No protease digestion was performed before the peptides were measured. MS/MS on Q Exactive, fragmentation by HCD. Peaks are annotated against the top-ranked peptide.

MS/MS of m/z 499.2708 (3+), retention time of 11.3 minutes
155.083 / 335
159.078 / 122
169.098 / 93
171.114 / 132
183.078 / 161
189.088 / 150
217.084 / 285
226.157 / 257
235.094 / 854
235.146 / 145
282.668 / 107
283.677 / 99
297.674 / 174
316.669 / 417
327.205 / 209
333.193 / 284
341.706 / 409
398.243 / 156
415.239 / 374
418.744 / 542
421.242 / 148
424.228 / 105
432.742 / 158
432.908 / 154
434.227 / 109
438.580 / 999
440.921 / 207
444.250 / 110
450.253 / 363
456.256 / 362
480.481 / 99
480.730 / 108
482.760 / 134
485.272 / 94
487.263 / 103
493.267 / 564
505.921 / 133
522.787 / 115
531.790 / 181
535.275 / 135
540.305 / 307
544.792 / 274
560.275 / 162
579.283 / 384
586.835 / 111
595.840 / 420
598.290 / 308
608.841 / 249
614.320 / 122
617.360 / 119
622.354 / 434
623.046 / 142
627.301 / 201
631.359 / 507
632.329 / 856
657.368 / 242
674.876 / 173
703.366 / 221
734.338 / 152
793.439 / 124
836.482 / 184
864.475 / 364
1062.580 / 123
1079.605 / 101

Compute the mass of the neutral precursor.
1494.791 Da, calculated as (m/z − 1.00728) × 3.

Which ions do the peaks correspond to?
235.094 is y2 +SE, 434.227 is y4 +KA, 535.275 is y5 +T, 632.329 is y6 +P, 316.669 is y6^2, 703.366 is y7 +A, 544.792 is y10^2 +RTQ, 608.841 is y11^2 +K, 657.368 is y12^2 +P, 438.580 is y12^3, 183.078 is b2 +[Gln->pyro-Glu]-QA, 282.668 is b5^2 +PKR, 333.193 is b6^2 +T, 793.439 is b7 +Q, 864.475 is b8 +A, 432.742 is b8^2, 1062.580 is b10 +PT, 531.790 is b10^2, 595.840 is b11^2 +K, 631.359 is b12^2 +A, 674.876 is b13^2 +S, 217.084 is y2-H2O, 614.320 is y6-H2O, 424.228 is b8-NH3^2, 522.787 is b10-H2O^2, 586.835 is b11-H2O^2, 622.354 is b12-H2O^2, 155.083 is a2, 836.482 is a8, 493.267 is prec-H2O^3, 159.078 is int(AS), 169.098 is int(AP), 226.157 is int(PK), 327.205 is int(PTK), 398.243 is int(APTK), 485.272 is int(PTKAS)

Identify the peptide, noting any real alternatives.
  [Gln->pyro-Glu]-QAPKRTQAPTKASE (prob. 99%)